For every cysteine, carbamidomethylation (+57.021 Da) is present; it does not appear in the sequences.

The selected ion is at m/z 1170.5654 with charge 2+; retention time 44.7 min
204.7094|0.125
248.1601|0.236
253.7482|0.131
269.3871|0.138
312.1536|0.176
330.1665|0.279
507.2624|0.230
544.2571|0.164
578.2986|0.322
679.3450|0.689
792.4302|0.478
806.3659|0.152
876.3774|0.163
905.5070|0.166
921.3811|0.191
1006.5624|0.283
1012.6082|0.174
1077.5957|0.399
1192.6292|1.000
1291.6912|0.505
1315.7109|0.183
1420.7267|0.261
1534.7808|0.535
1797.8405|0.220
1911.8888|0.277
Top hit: ITDVDDFDQVDATLLTAMQTK (99%)
PTMs: none
Chemical formula: C100H162N24O38S
Mass error: -1.7 ppm
Share of listed intensity explained: 81%
Bonds covered: 15 of 20
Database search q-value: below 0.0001
Source protein: Transketolase (tkt1, A0A0D8FXP6)
Residues: 228-248
Neutral mass: 2339.116 Da
Stretches of unproven order: I1-D3, D6-F7, M18-Q19, T20-K21
Fragment ions: {"y2+": 248.1601, "y4+": 507.2624, "y5+": 578.2986, "y6+": 679.3450, "y7+": 792.4302, "y8+": 905.5070, "y9+": 1006.5624, "y10+": 1077.5957, "y11+": 1192.6292, "y12+": 1291.6912, "y14+": 1534.7808, "y17+": 1911.8888, "b3+": 330.1665, "b5+": 544.2571, "b7+": 806.3659, "b8+": 921.3811, "b3-H2O+": 312.1536}

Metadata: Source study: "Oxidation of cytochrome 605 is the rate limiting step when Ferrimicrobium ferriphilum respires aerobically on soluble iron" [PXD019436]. The sample was prepared from Ferrimicrobium acidiphilum DSM 19497. Conditions of this sample: strain: DSM 19497; material: cells. The peptides come from proteins digested with trypsin. Instrument and fragmentation method: Orbitrap Fusion, HCD.